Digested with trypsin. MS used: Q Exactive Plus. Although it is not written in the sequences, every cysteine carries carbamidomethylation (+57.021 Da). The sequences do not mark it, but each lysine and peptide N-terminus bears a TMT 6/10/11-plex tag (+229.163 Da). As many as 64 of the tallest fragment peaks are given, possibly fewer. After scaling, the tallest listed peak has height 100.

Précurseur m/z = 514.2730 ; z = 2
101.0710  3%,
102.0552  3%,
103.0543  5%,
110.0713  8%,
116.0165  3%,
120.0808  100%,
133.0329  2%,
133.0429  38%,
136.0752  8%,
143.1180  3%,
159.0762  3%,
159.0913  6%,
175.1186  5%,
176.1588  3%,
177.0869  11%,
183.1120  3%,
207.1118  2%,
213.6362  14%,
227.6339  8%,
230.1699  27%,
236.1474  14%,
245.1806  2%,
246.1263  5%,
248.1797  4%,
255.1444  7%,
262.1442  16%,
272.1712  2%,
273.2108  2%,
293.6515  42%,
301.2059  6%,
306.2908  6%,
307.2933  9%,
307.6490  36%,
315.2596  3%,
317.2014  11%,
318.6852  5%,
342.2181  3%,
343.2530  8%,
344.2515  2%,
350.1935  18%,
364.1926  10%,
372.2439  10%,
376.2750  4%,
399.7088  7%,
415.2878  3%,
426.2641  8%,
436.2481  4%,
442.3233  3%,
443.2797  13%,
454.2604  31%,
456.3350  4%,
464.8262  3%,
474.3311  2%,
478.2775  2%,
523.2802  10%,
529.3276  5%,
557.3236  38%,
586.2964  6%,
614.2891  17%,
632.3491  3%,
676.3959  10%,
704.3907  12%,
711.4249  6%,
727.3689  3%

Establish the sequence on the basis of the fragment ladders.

The precursor, m/z 514.2730 with charge state 2+, has neutral mass 1026.531 Da.

b series | from N-terminus | start H+ (1.007):
b1 301.2059: +300.1986 = A with the terminal +229.16
b2 372.2439: +71.0380 = A
b3 443.2797: +71.0358 = A
b4 557.3236: +114.0439 = N
b5 704.3907: +147.0671 = F
Subtract the last b ion from the whole peptide (MH+, less water): 305.14 = a gap that this step does not resolve

Combined: AAANF[gap 305.14]. These steps give only the mass of each gap.

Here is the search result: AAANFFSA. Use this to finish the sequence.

FSA weighs 305.138, for the gap of 305.14.
Whole peptide: calculated 1026.534 Da, measured 1026.531.

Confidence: near certain, 98%
Fragment ions: [(120.0808, "imm F"), (557.3236, "b_4"), (230.1699, "tag ion"), (443.2797, "b_3"), (704.3907, "b_5"), (177.0869, "y_2"), (372.2439, "b_2"), (676.3959, "a_5"), (301.2059, "b_1"), (529.3276, "a_4"), (415.2878, "a_3"), (159.0762, "y_2-H2O"), (273.2108, "a_1"), (344.2515, "a_2")]